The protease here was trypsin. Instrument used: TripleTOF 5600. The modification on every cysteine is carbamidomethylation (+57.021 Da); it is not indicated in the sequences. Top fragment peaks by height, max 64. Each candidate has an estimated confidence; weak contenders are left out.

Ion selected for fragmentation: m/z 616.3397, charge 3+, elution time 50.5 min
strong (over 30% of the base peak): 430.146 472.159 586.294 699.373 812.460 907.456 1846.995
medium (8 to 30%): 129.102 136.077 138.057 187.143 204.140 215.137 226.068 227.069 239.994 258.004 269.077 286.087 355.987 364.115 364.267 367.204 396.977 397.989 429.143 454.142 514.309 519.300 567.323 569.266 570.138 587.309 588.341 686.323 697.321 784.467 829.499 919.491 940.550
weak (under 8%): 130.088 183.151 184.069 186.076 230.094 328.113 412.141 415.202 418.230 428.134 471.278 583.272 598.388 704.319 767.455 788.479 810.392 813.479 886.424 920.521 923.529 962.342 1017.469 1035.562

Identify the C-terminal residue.
Residue: lysine (K).

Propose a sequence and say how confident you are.
1) RSGLGDILKPLNSEYGK | confident

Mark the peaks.
367.204 y3 +YGK | 583.272 y5 +SE | 697.321 y6 +N | 810.392 y7 +L | 907.456 y8 +P | 1035.562 y9 +K | 586.294 b6 | 699.373 b7 +I | 812.460 b8 +L | 940.550 b9 +K | 519.300 b10++ +P | 129.102 y1-H2O | 130.088 y1-NH3 | 569.266 b6-NH3 | 923.529 b9-NH3 | 784.467 a8 | 1846.995 precursor | 136.077 imm Y

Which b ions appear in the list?
b6, b7, b8, b9 and b10.